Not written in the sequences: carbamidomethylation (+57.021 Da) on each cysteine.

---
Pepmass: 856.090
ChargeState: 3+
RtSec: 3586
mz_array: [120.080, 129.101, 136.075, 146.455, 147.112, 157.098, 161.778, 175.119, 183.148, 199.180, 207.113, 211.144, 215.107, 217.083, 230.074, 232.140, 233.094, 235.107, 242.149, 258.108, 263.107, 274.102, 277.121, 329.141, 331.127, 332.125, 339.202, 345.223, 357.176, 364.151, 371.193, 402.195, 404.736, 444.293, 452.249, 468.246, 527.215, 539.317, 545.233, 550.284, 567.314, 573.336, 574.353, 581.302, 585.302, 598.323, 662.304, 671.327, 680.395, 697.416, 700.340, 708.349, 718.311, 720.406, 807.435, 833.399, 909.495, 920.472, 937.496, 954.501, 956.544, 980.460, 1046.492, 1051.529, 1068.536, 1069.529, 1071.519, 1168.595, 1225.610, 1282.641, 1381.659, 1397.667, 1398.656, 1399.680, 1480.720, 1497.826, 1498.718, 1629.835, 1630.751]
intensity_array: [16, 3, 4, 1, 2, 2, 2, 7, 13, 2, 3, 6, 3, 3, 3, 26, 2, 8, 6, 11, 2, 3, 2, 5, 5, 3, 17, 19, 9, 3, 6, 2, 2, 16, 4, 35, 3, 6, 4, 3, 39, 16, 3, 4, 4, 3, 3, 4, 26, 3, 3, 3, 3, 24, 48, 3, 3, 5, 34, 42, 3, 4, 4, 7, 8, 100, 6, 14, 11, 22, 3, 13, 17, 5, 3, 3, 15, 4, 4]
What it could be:
1) PIQEVLQEMTDGGVDFSFEVIGR - 0.99
Mods: none; Theoretical neutral mass: 2565.2421 Da; Intensity explained: 84%; Cleavages seen: 20 of 22; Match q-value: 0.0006
Peak assignments: 120.080 imm(F), 129.101 internal GV-28, 157.098 internal GV, 175.119 y1, 183.148 a2, 207.113 internal FS-28, 211.144 b2, 217.083 internal TD, 230.074 internal DGG, 232.140 y2, 233.094 internal MT, 235.107 internal FS, 242.149 internal IQ, 258.108 internal QE, 274.102 internal TDG, 331.127 internal TDGG, 339.202 b3, 345.223 y3, 357.176 internal QEV, 364.151 internal SFE, 371.193 internal IQE, 444.293 y4, 468.246 b4, 539.317 a5, 550.284 b5-17, 567.314 b5, 573.336 y5, 680.395 b6, 720.406 y6, 807.435 y7, 920.472 b8-17, 937.496 b8, 954.501 y8, 1068.536 b9, 1069.529 y9, 1168.595 y10, 1225.610 y11, 1282.641 y12, 1397.667 y13, 1398.656 b13, 1498.718 y14

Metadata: The sample was sourced from Mus musculus. The study asks how amino acids regulate ammonia removal and shows that SIRT4 removes lysine carbamylation from ornithine transcarbamylase (OTC K307) to inactivate it. These two runs are carbamyl-lysine-enriched peptide analyses of mouse liver, used to screen for carbamylated proteins. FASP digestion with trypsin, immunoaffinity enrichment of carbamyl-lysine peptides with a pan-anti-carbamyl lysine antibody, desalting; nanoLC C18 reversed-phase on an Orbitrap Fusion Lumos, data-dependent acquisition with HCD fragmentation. Sample details: material: liver; extract: carbamyl-lysine peptide immunoenrichment. The digesting enzyme was trypsin. Instrument: Orbitrap Fusion Lumos, HCD.